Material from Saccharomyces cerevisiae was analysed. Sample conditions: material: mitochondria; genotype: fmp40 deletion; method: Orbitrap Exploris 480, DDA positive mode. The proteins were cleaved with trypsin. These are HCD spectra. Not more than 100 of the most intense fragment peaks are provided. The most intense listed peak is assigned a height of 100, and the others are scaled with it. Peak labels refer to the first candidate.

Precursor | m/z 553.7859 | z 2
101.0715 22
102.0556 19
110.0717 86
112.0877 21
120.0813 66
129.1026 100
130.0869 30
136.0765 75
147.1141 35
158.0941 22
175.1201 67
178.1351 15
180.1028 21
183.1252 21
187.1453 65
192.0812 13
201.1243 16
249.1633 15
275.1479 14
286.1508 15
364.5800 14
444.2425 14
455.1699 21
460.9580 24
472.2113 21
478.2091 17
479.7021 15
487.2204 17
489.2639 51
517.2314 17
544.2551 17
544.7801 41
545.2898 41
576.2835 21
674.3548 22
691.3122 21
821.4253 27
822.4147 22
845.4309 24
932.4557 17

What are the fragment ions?
Imm-Q 101.0715, a1+ 102.0556, Imm-R-NH3 112.0877, Imm-F 120.0813, y1-NH3+ 158.0941, y1+ 175.1201, b2+ 286.1508, y7++ 489.2639, b4-H2O+ 544.2551, p-H2O++ 544.7801, y5+ 674.3548, b5+ 691.3122, y6+ 821.4253, b7+ 932.4557

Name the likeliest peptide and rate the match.
ERFEEQLR [95%]

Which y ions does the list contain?
y1, y5, y6 and y7.